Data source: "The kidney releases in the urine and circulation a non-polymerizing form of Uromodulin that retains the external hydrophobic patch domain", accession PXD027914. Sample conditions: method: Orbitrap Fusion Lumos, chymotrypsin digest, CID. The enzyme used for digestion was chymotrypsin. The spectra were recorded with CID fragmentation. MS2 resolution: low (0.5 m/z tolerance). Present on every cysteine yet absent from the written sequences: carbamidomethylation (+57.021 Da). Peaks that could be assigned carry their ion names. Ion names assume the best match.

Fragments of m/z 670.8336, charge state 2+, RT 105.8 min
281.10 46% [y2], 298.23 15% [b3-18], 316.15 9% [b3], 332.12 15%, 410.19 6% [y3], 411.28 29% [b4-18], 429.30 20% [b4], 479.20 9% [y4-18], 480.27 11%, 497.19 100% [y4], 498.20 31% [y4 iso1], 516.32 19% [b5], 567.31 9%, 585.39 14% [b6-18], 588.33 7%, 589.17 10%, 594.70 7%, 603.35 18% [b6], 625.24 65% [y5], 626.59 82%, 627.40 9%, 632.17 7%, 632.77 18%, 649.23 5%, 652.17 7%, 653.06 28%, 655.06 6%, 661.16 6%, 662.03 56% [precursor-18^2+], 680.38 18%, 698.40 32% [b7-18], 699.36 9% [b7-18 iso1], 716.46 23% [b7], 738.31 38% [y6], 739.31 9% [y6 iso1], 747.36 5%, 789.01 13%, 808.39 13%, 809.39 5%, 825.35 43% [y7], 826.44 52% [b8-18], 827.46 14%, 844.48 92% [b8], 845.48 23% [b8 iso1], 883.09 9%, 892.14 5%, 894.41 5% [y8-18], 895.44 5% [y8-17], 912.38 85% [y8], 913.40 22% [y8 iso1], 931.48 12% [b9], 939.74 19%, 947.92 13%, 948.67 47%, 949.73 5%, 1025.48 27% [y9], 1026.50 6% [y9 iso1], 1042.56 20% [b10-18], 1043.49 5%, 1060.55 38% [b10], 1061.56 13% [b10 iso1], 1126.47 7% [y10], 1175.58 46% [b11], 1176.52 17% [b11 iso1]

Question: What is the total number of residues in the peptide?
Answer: A total of 12 residues.

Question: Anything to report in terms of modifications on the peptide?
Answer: Modifications to report: none.

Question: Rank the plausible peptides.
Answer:
* TLTISSLQSEDF - almost certain, 99%

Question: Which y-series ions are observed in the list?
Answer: y2, y3, y4, y5, y6, y7, y8, y9 and y10.

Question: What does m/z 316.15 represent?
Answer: m/z 316.15 represents b3, namely the first 3 residues (TLT), charge 1+.

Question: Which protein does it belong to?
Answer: Immunoglobulin kappa variable 3-15 (IGKV3-15, P01624), residues 92 to 103.

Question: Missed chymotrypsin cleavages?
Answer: 2, on the C-terminal side of L2 and L7.